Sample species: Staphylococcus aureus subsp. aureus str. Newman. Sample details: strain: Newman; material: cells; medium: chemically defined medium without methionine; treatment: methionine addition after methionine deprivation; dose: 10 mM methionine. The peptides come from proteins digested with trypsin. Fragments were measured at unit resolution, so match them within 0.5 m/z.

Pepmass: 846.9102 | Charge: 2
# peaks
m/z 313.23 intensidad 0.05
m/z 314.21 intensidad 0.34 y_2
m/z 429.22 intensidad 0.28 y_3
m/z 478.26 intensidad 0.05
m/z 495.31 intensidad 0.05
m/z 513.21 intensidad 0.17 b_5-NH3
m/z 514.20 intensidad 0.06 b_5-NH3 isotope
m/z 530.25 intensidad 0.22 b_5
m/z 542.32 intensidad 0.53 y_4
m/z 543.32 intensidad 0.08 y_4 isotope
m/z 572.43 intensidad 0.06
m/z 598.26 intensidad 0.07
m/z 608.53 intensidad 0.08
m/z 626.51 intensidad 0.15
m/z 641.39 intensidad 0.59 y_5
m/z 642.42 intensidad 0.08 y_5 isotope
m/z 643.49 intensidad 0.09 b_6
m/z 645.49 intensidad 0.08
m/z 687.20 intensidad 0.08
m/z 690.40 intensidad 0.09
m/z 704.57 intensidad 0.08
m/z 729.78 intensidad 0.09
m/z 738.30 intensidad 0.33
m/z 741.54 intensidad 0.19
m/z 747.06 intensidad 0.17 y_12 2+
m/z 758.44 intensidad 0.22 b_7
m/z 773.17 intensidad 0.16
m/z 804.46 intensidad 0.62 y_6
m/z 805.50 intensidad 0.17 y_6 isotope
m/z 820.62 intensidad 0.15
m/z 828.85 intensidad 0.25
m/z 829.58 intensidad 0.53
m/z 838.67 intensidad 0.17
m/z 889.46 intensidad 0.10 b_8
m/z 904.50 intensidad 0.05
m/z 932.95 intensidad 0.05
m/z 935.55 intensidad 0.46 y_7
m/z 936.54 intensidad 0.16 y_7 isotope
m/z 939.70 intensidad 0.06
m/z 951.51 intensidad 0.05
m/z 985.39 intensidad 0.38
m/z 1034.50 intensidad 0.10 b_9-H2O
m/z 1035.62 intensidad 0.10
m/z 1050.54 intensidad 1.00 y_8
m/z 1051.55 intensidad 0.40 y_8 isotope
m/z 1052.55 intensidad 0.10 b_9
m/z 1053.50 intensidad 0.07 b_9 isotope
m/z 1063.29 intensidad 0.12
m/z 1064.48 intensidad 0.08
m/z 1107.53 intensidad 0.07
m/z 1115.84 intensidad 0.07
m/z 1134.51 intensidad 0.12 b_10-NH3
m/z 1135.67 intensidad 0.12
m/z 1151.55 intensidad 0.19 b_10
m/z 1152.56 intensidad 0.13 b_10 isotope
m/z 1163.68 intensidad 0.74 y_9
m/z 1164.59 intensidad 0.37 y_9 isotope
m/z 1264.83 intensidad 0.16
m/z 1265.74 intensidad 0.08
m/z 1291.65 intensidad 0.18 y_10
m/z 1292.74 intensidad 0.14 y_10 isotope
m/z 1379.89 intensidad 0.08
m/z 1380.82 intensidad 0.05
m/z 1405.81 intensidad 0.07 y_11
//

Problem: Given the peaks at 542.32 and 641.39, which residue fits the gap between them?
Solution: Gap 99.07: valine (V), residue mass 99.07.

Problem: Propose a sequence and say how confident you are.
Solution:
* ISSNQLDMYVLDER(+10.01)	0.99

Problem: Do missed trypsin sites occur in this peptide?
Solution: None.

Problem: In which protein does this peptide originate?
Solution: Aldose 1-epimerase (NWMN_2239, A0A0H3KIG5), residues 188 to 201.